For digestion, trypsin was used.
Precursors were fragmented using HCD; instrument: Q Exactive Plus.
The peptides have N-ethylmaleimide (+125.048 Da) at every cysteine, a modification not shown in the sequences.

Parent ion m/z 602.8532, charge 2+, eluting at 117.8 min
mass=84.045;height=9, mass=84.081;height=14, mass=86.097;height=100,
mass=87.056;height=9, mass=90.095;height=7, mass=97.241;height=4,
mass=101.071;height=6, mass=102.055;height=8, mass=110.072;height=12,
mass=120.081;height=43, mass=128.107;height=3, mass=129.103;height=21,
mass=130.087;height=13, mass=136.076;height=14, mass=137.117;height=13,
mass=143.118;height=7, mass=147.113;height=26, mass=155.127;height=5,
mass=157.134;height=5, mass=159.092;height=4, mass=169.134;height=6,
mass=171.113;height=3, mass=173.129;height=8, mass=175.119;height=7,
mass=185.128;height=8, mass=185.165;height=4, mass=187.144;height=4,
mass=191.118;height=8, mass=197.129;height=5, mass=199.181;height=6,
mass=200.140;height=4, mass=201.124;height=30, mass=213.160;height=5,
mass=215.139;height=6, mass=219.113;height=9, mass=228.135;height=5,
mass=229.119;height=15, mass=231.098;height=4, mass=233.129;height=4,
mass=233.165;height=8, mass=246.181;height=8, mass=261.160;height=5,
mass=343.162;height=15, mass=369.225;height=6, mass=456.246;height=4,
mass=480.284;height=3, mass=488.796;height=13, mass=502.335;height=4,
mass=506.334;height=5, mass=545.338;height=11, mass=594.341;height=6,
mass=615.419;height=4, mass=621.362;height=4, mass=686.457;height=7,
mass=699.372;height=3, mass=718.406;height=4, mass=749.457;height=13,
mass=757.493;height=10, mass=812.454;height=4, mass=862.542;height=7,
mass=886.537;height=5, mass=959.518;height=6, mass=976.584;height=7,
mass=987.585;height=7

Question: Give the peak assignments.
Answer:
mz,ion
147.113,y1 +K
246.181,y2 +V
506.334,y4 +LF
621.362,y5 +D
749.457,y6 +K
862.542,y7 +I
976.584,y8 +N
488.796,y8^2
545.338,y9^2 +L
229.119,b2 +DL
343.162,b3 +N
456.246,b4 +I
699.372,b6 +KD
812.454,b7 +L
959.518,b8 +F
129.103,y1-H2O
130.087,y1-NH3
480.284,y8-NH3^2
201.124,a2
594.341,precursor-NH3^2
200.140,internal LN-CO
228.135,internal LN
233.165,internal LF-CO
261.160,internal LF
84.081,immonium K-NH3
86.097,immonium L/I
87.056,immonium N
120.081,immonium F

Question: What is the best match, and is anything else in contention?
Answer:
1) DLNIKDLFVK	99%

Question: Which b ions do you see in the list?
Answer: b2, b3, b4, b6, b7 and b8.

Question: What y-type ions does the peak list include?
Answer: y1, y2, y4, y5, y6, y7, y8 and y9.

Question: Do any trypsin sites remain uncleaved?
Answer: Count: 1. Location: after K5.

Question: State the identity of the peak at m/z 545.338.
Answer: The annotation at m/z 545.338 is y9^2, which stands for the last 9 residues (LNIKDLFVK), charge 2+.